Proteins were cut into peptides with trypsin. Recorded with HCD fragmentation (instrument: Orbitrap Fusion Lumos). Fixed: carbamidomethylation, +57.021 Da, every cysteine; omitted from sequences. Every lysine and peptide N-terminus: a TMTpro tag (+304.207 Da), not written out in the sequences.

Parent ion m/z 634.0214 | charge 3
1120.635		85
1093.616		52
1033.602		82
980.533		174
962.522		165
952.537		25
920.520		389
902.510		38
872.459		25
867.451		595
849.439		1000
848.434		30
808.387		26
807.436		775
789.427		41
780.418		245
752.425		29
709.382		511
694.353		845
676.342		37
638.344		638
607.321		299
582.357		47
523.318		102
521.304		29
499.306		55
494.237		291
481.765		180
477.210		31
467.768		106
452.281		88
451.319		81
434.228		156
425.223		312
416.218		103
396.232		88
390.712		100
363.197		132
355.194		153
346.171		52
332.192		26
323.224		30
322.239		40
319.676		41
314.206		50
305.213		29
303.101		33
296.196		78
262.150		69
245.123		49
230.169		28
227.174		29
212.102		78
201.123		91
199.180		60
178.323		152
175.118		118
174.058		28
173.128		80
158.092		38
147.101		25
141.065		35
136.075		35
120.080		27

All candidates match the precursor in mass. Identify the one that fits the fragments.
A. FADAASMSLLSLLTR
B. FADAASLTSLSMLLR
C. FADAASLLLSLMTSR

Chosen: C (FADAASLLLSLMTSR).

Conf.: confident, 99%
Identified fragments: 849.439 [b6-18]; 694.353 [y6]; 807.436 [y7]; 638.344 [b3]; 867.451 [b6]; 709.382 [b4]; 920.520 [y8]; 607.321 [y5]; 494.237 [y4]; 780.418 [b5]; 980.533 [b7]; 962.522 [b7-18]; 363.197 [y3]; 175.118 [y1]; 523.318 [b2]; 201.123 [internal SL]; 452.281 [b1]; 1120.635 [y10]; 1033.602 [y9]; 173.128 [internal SL-28]; 296.196 [internal SLL-18]; 262.150 [y2]; 199.180 [internal LL-28]; 1093.616 [b8]; 346.171 [y3-17]; 314.206 [internal SLL]; 245.123 [y2-17]; 789.427 [y7-18]; 902.510 [y8-18]; 158.092 [y1-17]; 676.342 [y6-18]; 477.210 [y4-17]; 305.213 [tag ion]; 227.174 [internal LL]; 752.425 [a5]; 120.080 [imm F]; 952.537 [a7]